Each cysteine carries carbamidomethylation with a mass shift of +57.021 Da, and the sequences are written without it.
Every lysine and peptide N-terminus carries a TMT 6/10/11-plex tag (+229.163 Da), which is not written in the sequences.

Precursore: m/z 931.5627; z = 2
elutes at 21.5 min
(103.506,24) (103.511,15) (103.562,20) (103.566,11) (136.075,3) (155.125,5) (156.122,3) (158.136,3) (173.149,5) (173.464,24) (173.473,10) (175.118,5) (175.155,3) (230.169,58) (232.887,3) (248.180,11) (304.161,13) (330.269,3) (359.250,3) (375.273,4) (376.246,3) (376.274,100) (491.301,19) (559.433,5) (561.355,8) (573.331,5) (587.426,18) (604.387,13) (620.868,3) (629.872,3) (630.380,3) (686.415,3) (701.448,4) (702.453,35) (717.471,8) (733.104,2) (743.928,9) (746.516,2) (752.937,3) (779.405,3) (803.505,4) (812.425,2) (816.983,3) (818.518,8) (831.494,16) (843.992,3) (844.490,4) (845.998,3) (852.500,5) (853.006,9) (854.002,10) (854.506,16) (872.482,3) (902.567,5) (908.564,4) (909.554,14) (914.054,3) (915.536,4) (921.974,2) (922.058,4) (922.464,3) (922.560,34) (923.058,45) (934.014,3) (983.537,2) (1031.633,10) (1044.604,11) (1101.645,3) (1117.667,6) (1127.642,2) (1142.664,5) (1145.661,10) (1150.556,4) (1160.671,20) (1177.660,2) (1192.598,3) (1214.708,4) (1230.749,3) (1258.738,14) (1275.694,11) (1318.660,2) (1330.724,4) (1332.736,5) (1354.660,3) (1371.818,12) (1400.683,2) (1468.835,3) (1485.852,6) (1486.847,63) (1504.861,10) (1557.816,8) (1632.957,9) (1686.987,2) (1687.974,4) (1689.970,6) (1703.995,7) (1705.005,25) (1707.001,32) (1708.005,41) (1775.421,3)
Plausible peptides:
1. KDEVNTLLDK	0.99
Molecular formula: C74[13C]12H147N16[15N]3O25
Monoisotopic mass: 1861.1129 Da
Mass error: -1.1 ppm
Explained intensity: 55%
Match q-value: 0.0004
Order not fixed by the main ion series: V4-N5
Peak identities: y1 376.27, b9 1486.85, tag ion 230.17, precursor-H2O++ 13C 923.06, b2 702.45, precursor-H2O++ 922.56, y8 1160.67, y2 491.30, b1 587.43, b3 831.49, b7 1258.74, y3 604.39, b8 1371.82, y9 1275.69, b5 1044.60, y7 1031.63, b6 1145.66, b9++ 743.93, y4 717.47, y5 818.52, a6 1117.67, b6++ 573.33, y8-H2O 1142.66, a1 559.43, a3 803.51, y6-NH3 915.54, b9-H2O 1468.84, b8++ 686.42, b7-H2O++ 620.87, b7++ 13C 630.38, a7 1230.75, y1-NH3 359.25, b7++ 629.87, b6-H2O 1127.64

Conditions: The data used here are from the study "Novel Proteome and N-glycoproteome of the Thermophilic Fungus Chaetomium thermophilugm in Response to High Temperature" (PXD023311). Taxon: Thermochaetoides thermophila. Recorded for this sample: strain: CGMCC 3.17990; material: mycelium; medium: CCM medium; time: 3 days growth; temperature: 30, 50 and 55 °C mixed in one TMT set; fraction: 2. For digestion, trypsin was used. Tandem mass spectra were obtained on Q Exactive Plus by means of HCD fragmentation.